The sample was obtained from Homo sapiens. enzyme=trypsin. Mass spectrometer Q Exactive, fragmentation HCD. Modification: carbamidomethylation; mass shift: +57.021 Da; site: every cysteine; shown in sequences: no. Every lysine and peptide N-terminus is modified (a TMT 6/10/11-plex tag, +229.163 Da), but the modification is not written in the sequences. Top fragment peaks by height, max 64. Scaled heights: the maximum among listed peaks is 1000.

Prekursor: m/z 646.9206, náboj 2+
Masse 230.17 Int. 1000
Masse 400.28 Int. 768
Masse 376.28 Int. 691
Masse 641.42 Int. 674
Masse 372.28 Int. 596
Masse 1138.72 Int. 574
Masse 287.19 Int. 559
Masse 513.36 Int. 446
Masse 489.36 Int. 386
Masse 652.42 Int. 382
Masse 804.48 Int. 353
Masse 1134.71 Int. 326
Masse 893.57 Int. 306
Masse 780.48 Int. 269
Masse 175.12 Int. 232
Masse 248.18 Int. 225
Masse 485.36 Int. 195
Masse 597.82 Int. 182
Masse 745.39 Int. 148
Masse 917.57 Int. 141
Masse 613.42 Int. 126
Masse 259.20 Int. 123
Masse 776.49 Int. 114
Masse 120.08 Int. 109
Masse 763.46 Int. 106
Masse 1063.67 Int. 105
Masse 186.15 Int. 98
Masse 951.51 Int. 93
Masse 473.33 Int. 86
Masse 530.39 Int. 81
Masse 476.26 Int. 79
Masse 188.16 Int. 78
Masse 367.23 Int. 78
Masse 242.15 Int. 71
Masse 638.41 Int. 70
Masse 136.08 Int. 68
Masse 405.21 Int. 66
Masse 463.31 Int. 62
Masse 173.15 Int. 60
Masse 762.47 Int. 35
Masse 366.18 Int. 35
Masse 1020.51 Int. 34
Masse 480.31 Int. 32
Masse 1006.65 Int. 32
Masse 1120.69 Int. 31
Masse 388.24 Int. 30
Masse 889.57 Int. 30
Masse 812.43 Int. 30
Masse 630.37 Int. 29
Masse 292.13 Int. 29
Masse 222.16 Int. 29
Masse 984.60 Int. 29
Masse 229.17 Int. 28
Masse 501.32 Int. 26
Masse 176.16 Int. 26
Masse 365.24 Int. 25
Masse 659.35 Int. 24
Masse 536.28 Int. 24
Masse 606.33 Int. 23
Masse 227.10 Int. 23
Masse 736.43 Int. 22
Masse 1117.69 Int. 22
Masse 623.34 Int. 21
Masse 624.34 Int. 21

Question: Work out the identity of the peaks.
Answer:
m/z 136.08: immonium Y
m/z 230.17: intact tag
m/z 242.15: int(IQ)
m/z 259.20: a_1
m/z 287.19: b_1
m/z 292.13: int(QY)
m/z 372.28: a_2
m/z 376.28: y_1
m/z 400.28: b_2
m/z 405.21: int(IQY)
m/z 485.36: a_3
m/z 489.36: y_2
m/z 513.36: b_3
m/z 613.42: a_4
m/z 638.41: precursor-17^2+
m/z 641.42: b_4
m/z 652.42: y_3
m/z 762.47: y_4-18
m/z 763.46: y_4-17
m/z 776.49: a_5
m/z 780.48: y_4
m/z 804.48: b_5
m/z 889.57: a_6
m/z 893.57: y_5
m/z 917.57: b_6
m/z 1006.65: y_6

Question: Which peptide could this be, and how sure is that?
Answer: GIIQYLK (very high, 99%)

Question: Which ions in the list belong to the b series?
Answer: b1, b2, b3, b4, b5 and b6.

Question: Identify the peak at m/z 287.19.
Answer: The peak at m/z 287.19 is b_1: the first residue (G), charge 1+.

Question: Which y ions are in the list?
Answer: y1, y2, y3, y4, y5 and y6.

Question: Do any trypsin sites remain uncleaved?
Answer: No missed sites.